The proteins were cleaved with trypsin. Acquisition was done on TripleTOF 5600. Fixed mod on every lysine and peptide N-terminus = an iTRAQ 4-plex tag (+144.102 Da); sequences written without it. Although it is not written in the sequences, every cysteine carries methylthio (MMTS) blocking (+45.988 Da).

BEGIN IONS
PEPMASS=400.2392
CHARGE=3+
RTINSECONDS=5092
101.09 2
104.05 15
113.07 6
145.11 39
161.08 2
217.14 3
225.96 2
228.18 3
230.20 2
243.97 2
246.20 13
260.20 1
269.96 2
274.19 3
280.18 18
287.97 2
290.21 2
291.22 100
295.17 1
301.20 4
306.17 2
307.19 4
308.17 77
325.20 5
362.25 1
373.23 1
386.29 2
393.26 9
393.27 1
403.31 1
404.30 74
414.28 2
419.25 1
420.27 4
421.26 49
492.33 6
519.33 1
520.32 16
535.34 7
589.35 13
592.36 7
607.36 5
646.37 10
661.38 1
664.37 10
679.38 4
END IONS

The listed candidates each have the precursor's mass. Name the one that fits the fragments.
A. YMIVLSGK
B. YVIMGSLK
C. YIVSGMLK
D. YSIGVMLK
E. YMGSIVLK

Answer C: YIVSGMLK. Counting the matched b and y ions gives 2 for A, 5 for B, 10 for C, 5 for D and 3 for E.

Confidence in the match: almost certain, 99%
Fragment assignments: y1 at 291.22; b1 at 308.17; y2 at 404.30; b2 at 421.26; whole tag at 145.11; a1 at 280.18; b3 at 520.32; immonium M at 104.05; b4-H2O at 589.35; b5 at 664.37; b5-H2O at 646.37; a2 at 393.26; y4 at 592.36; y3 at 535.34; a3 at 492.33; b4 at 607.36; y5 at 679.38; y1-NH3 at 274.19; y2-H2O at 386.29; y5-H2O at 661.38